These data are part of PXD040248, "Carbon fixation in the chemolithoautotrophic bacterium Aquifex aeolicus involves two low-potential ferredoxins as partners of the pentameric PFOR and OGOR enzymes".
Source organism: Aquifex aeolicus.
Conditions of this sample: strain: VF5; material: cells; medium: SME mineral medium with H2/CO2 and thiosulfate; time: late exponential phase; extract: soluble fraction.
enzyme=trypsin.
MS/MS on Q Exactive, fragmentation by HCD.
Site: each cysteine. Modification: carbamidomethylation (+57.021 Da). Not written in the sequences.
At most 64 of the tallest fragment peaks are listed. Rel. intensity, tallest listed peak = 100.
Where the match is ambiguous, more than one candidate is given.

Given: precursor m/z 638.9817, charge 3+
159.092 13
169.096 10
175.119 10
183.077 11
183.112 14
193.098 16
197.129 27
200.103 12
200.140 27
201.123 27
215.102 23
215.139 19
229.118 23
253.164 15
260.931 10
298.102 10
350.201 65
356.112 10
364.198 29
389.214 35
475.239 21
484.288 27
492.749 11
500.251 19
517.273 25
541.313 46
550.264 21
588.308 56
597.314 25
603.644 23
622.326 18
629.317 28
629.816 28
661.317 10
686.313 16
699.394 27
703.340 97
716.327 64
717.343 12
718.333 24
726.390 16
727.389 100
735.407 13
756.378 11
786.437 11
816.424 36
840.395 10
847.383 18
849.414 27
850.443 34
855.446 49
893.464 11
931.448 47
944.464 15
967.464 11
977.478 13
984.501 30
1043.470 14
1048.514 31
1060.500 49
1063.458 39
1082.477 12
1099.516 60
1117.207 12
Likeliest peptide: IRVDGWQEDLDAQNQK
Reliability: secure, 99%
Alternative assignments: none in contention
Modifications: none; Formula: C81H127N25O29; Backbone bonds with an ion: 10 of 15; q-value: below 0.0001; Measured neutral mass: 1913.923 Da; Stretches of unproven order: I1-D4, N14-K16
Peak labels: 159.092 (immonium W), 200.103 (int AQ), 201.123 (int DL-CO), 215.102 (int VD), 229.118 (int DL), 253.164 (b2-NH3), 364.198 (b6²⁺), 389.214 (y3), 484.288 (b4), 492.749 (b8²⁺), 500.251 (y4-NH3), 517.273 (y4), 541.313 (b5), 550.264 (b9²⁺), 588.308 (y5), 686.313 (y6-NH3), 699.394 (a6), 703.340 (y6), 716.327 (y12²⁺), 727.389 (b6), 816.424 (y7), 855.446 (b7), 931.448 (y8), 967.464 (b8-NH3), 1043.470 (y9-NH3), 1060.500 (y9), 1099.516 (b9)